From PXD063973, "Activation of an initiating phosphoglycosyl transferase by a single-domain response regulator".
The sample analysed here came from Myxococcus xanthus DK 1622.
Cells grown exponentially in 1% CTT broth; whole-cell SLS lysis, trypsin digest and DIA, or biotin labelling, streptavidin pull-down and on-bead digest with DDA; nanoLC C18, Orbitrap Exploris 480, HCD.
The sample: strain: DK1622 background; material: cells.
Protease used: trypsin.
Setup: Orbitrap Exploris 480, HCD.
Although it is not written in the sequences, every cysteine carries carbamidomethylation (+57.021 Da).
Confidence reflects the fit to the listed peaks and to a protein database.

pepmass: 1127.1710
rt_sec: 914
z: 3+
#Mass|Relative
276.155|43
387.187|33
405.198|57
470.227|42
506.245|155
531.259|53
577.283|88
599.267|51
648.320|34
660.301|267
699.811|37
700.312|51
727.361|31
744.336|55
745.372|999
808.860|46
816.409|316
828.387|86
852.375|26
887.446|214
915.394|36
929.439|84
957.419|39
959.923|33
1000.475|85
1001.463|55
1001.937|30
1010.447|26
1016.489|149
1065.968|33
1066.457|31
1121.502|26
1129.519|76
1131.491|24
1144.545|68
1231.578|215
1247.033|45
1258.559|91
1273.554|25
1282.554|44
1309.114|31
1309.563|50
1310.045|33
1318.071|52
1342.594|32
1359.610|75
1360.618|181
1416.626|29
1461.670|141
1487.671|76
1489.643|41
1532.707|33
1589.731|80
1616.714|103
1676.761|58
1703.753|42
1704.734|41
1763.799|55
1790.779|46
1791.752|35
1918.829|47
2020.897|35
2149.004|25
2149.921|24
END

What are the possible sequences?
1. KAAEMEPATAEETGAESSGATESQEAAPAATEEK | 99%

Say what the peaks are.
- y7, 745.372
- y8, 816.409
- b6, 660.301
- y12, 1231.578
- y9, 887.446
- y13, 1360.618
- y4, 506.245
- y10, 1016.489
- y14, 1461.670
- b16, 1616.714
- b12, 1258.559
- y5, 577.283
- b8, 828.387
- b10, 1000.475
- b9, 929.439
- y16, 1589.731
- b11, 1129.519
- b15, 1487.671
- b13, 1359.610
- y11, 1144.545
- y17, 1676.761
- y3, 405.198
- y18, 1763.799
- b15++, 744.336
- b5, 531.259
- b27++, 1318.071
- internal-PATAEE, 599.267
- b14-NH3++, 700.312
- b27-NH3++, 1309.563
- b20, 1918.829
- b16++, 808.860
- b18, 1790.779
- b25++, 1247.033
- b26++, 1282.554
- y2, 276.155
- b17, 1703.753
- internal-PATAE, 470.227
- b14-H2O++, 699.811
- b19-H2O++, 915.394
- y21, 2020.897
- y6, 648.320
- b20++, 959.923
- y3-H2O, 387.187
- b22-H2O++, 1065.968
- y15, 1532.707
- b13-NH3, 1342.594
- b22-NH3++, 1066.457
- y7-H2O, 727.361
- b21-NH3++, 1001.937
- b14, 1416.626
- b21++, 1010.447
- parent-NH3+++, 1121.502
- b17++, 852.375
- b26-H2O++, 1273.554

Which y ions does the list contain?
y2, y3, y4, y5, y6, y7, y8, y9, y10, y11, y12, y13, y14, y15, y16, y17, y18 and y21.

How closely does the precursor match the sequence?
Using the theoretical m/z of 1127.1704, one obtains an error of +0.6 ppm.